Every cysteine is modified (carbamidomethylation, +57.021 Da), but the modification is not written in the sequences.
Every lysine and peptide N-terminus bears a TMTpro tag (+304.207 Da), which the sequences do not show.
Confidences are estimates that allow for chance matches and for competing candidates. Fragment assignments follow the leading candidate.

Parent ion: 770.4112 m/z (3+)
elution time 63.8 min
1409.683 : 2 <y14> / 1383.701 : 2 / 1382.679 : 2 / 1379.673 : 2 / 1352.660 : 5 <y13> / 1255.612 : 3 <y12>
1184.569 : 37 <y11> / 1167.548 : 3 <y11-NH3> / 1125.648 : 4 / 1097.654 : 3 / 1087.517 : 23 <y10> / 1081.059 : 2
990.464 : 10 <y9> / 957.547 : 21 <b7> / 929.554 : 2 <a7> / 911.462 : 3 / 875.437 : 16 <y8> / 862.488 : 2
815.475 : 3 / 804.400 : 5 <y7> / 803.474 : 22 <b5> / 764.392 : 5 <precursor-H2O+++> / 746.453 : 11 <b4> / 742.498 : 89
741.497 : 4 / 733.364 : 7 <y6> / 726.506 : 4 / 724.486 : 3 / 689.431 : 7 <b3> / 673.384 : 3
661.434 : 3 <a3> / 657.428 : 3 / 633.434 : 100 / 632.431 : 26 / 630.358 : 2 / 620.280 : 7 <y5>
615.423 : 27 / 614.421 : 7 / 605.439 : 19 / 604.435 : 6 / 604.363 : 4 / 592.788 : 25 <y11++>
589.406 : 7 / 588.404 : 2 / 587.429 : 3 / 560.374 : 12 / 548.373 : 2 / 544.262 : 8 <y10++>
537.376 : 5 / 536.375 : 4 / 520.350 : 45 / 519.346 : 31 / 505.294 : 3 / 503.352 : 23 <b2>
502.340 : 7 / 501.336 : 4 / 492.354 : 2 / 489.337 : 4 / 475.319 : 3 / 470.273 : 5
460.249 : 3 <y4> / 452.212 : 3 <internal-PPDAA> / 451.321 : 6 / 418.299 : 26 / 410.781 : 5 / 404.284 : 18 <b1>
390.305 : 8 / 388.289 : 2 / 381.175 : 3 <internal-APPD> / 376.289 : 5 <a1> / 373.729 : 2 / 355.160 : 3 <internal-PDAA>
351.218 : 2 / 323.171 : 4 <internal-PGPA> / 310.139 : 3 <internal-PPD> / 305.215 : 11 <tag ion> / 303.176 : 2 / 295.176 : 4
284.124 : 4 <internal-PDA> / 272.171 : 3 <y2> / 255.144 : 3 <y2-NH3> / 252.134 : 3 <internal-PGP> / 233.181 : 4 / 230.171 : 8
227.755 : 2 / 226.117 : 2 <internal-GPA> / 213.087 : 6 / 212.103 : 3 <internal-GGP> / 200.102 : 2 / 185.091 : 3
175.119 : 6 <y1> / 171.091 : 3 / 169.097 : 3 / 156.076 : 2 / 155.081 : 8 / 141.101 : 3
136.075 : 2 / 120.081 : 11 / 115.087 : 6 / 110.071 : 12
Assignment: VVWGGPGPAPPDAALCTSPR (prob. 90%)
Formula: C97[13C]7H162N26[15N]2O29S; Mass error: +6.9 ppm; Bonds covered: 18 of 19; Species: Homo sapiens

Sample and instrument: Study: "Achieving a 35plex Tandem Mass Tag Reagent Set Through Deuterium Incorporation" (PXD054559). Organism(s): Homo sapiens. Recorded for this sample: material: cells. Cleaved with trypsin. The data were collected using HCD fragmentation.